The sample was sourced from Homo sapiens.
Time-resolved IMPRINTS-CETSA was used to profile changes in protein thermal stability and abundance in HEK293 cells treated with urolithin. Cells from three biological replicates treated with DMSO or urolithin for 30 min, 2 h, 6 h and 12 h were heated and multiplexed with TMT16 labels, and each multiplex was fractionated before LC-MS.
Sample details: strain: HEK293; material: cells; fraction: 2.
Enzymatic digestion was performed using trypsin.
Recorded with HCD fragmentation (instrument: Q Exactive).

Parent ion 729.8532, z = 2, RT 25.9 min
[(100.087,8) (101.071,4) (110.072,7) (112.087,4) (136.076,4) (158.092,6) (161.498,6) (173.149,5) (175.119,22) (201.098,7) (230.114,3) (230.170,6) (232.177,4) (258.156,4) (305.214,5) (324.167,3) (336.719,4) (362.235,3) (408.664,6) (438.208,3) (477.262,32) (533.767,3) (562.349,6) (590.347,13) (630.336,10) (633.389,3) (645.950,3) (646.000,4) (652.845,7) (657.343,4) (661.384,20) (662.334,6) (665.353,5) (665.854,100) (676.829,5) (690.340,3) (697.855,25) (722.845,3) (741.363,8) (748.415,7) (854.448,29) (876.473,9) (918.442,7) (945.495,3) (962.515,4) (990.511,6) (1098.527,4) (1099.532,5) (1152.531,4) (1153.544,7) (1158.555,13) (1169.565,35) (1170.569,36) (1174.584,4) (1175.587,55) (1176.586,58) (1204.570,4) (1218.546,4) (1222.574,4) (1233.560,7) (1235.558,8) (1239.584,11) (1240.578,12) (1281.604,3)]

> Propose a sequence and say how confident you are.
[TMTpro]-GDIASQNM[Oxidation]M[Oxidation]R 0.99

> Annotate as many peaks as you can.
immonium Q = 101.071, immonium R-NH3 = 112.087, y1-NH3 = 158.092, y1 = 175.119, y2-CH4SO = 258.156, whole tag = 305.214, b1 = 362.235, b2 = 477.262, a3 = 562.349, b3 = 590.347, a4 = 633.389, b4 = 661.384, precursor-CH4SO 2+ = 697.855, b5 = 748.415, b6 = 876.473, y8-CH4SO = 918.442, a7 = 962.515, b7 = 990.511

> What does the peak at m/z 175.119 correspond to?
The peak at m/z 175.119 belongs to y1, i.e. the last residue (R), charge 1+.

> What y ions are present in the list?
y1.